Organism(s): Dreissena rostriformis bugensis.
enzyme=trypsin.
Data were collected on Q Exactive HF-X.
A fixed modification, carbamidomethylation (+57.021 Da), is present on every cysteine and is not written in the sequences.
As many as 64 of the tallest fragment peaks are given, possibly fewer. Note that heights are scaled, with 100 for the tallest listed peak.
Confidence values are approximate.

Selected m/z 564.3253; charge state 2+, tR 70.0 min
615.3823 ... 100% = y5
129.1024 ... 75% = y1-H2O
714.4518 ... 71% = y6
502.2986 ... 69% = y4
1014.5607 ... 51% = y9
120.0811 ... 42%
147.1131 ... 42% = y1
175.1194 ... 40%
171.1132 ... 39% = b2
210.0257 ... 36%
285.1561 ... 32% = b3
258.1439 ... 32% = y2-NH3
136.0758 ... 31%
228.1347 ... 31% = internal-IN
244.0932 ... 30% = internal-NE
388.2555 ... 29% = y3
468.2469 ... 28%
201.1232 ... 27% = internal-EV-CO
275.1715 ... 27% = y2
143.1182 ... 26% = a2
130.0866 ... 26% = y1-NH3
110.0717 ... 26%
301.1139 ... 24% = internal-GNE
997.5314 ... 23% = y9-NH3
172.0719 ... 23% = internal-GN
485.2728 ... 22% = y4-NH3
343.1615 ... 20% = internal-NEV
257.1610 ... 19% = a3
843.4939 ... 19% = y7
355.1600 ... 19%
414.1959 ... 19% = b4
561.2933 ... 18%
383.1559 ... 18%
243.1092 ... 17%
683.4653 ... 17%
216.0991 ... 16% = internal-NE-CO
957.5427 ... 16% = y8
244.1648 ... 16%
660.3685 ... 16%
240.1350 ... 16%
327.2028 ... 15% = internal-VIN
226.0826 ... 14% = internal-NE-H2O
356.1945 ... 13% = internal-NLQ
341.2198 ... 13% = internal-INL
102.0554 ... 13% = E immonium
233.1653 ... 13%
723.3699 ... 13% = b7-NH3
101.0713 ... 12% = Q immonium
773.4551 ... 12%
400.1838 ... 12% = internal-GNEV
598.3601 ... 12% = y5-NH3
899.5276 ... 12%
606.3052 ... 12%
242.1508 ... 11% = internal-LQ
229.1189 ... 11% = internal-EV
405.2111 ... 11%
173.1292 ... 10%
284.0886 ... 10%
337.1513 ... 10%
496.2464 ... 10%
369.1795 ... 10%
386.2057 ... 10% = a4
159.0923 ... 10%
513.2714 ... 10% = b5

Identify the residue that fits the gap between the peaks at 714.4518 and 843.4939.
Here the gap is 129.0421, a match for glutamate (E) with its residue mass of 129.0426.

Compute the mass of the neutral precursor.
1126.636 Da = 2 × (m/z − 1.00728).

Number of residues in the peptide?
The peptide has 10 residues.

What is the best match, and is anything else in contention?
LGNEVINLQK (very high, 99%)

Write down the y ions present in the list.
y1, y2, y3, y4, y5, y6, y7, y8 and y9.